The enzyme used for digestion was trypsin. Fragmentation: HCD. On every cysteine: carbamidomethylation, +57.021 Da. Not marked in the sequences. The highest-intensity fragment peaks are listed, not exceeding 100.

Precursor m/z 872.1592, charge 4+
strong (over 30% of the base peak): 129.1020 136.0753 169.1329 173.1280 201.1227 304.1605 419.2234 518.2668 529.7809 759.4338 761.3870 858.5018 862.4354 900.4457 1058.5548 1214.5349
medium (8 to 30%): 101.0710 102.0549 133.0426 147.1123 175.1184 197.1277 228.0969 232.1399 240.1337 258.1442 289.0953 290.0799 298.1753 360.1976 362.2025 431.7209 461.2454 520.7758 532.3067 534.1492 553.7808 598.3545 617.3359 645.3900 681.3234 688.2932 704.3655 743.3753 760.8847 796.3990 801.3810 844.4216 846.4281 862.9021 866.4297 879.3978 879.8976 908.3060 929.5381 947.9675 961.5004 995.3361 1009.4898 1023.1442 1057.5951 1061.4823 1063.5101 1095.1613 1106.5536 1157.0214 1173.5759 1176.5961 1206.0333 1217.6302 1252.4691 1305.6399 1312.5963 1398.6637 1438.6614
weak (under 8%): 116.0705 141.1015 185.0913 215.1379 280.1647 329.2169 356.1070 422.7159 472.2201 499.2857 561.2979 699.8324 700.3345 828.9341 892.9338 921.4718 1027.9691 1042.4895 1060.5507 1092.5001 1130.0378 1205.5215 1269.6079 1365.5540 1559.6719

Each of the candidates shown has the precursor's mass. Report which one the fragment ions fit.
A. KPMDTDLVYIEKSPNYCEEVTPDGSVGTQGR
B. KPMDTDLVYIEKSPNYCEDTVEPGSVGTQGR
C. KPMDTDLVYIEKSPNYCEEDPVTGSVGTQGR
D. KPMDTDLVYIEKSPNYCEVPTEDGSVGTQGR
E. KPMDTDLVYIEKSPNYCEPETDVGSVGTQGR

C.

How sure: 99%
Peak labels:
518.27: y5
862.44: y9
761.39: y8
136.08: imm. Y
1214.53: b20++
1058.55: y11
173.13: int(VT-CO)
900.45: b8
169.13: int(PV-CO)
201.12: int(VT)
529.78: y11++
704.37: y7
617.34: y6
1063.51: b9
197.13: int(PV)
298.18: int(PVT)
866.43: b15++
175.12: y1
1206.03: b20-H2O++ 13C
240.13: int(EK-H2O)
801.38: b7
947.97: b16++
1176.60: b10
258.14: int(EK)
461.25: y4
961.50: y10
232.14: y2
133.04: imm. C(cam)
520.78: y11-H2O++
760.88: b13++
1305.64: b11
1312.60: b22++
534.15: int(CEED)
688.29: b6
102.05: imm. E
743.38: y8-H2O
1173.58: y12
431.72: y9++
101.07: imm. Q
360.20: y3
844.42: y9-H2O
1157.02: b19++
290.08: int(CE)
422.72: y9-H2O++
185.09: int(SP)
280.16: int(PVT-H2O)
1205.52: b20-H2O++
472.22: b4
1027.97: b17++
1092.50: b18++